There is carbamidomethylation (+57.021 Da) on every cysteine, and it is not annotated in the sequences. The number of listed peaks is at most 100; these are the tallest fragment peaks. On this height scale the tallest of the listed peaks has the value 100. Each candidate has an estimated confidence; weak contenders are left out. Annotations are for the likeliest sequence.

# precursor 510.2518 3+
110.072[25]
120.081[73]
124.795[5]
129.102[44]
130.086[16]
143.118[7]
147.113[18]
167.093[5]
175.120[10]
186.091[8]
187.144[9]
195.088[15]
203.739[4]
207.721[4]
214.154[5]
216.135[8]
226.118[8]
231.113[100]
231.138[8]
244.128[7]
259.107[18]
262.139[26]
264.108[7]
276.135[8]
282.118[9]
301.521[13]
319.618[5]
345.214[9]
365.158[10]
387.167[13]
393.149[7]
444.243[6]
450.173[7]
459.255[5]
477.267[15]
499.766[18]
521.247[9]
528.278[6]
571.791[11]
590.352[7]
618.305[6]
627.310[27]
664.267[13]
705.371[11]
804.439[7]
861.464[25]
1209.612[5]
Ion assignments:
y1 147.113
y2 262.139
y4 477.267
y5 590.352
y6 705.371
y7 804.439
y8 861.464
y9(2+) 499.766
y10(2+) 528.278
y11(2+) 571.791
b2 259.107
b3 387.167
y1-H2O 129.102
y1-NH3 130.086
y2-H2O 244.128
y4-H2O 459.255
y12-NH3(2+) 627.310
a2 231.113
GH-CO internal 167.093
GH internal 195.088
SK internal 216.135
SGH-H2O internal 264.108
FQ internal 276.135
SGH internal 282.118
DLSK internal 444.243
H immonium 110.072
F immonium 120.081
What it could be:
- [-17.0265]-QFQSGHGVDLSKDK (prob. 0.99)
Modifications: cyclisation to pyroglutamate on the N-terminus | Formula: C66H101N19O23 | Error: +1.2 ppm | Share of listed intensity explained: 78% | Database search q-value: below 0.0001 | Protein match: Chaperone protein DnaK (dnaK, A0ABY6IB50) | Protein positions: 213-226 | Organism: Streptomyces peucetius | Measured neutral mass: 1527.734 Da

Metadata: The analysed material came from Streptomyces peucetius subsp. caesius. The enzyme used for digestion was trypsin. Which instrument and fragmentation? Q Exactive HF and HCD.